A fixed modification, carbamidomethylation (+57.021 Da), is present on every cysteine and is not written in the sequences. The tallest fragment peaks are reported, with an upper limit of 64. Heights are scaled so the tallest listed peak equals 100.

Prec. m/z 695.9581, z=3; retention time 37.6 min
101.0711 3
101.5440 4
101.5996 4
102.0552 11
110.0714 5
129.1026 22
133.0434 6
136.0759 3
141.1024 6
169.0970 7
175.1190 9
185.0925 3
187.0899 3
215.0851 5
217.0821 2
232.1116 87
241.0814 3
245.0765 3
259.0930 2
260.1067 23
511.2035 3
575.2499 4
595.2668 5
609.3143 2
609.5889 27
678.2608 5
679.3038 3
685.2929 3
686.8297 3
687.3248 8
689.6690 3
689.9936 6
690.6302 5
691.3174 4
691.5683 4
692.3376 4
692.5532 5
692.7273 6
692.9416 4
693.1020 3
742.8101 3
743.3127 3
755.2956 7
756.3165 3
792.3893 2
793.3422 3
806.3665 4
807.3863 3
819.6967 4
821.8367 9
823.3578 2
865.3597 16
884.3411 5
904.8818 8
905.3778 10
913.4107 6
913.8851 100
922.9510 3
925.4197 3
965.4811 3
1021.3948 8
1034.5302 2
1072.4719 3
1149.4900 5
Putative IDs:
1. CVPSGTYGN[Deamidated]KHQ[Deamidated]CPCYR, 0.95
Modified residues: deamidation on N9 and deamidation on Q12 | Precursor mass error: +1.1 ppm | Matched intensity: 65% | Backbone bonds with an ion: 10 of 16 | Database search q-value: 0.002
Annotated peaks:
mz,ion
110.07,immonium H
133.04,a1
136.08,immonium Y
175.12,y1
185.09,int(PS)
232.11,a2
260.11,b2
511.20,y7²⁺
575.25,y8²⁺
595.27,y4
609.59,y15³⁺
742.81,y11²⁺
743.31,y11²⁺ M+1
755.30,y5
821.84,y13²⁺
865.36,y14²⁺
884.34,y6
904.88,y15-H2O²⁺
905.38,y15-NH3²⁺
913.89,y15²⁺
1021.39,y7
1149.49,y8

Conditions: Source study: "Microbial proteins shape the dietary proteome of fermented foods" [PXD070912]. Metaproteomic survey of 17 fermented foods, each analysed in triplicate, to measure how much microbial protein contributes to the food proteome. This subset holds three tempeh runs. Digest: trypsin. The peptide ions were fragmented by HCD; the mass spectrometer was Orbitrap Exploris 480.